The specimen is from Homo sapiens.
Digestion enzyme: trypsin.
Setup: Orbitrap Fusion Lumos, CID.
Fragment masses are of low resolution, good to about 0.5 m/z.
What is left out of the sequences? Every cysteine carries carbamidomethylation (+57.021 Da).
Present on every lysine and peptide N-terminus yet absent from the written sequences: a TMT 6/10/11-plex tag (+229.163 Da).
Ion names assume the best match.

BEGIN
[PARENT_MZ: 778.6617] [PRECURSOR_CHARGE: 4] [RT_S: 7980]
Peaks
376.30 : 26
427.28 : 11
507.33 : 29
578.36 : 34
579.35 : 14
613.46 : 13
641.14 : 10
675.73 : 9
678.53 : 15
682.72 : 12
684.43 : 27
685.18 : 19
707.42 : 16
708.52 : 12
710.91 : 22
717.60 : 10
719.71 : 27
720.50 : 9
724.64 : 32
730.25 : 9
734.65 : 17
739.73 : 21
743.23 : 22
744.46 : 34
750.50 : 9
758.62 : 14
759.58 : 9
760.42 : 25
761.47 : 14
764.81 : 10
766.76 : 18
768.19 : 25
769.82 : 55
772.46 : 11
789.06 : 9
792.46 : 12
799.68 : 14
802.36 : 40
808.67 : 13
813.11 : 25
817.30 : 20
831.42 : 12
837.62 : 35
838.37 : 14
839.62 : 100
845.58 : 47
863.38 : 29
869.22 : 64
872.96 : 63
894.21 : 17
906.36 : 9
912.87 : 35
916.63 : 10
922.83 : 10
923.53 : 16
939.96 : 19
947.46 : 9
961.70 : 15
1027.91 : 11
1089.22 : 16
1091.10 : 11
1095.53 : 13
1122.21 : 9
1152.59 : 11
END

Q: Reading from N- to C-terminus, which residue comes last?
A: Lysine, written K.

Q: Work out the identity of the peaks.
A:
376.30 y1
507.33 y2
578.36 y3
579.35 y3 M+1
707.42 y4
744.46 b11++
813.11 y10++
837.62 b12++
872.96 b13++
906.36 y12++ or y6-NH3
916.63 b14++
923.53 y6
1152.59 b16++

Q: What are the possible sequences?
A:
1) VLQLTSWDEDAWASKDTEAMK (prob. 0.99)

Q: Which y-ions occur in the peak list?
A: y1, y2, y3, y4, y6 and y10.

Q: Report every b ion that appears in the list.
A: b11, b12, b13, b14 and b16.

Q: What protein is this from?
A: Vinculin (VCL, P18206), residues 247 to 267.

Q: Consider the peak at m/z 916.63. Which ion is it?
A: You are looking at b14++ at m/z 916.63, which corresponds to the first 14 residues (VLQLTSWDEDAWAS), charge 2+.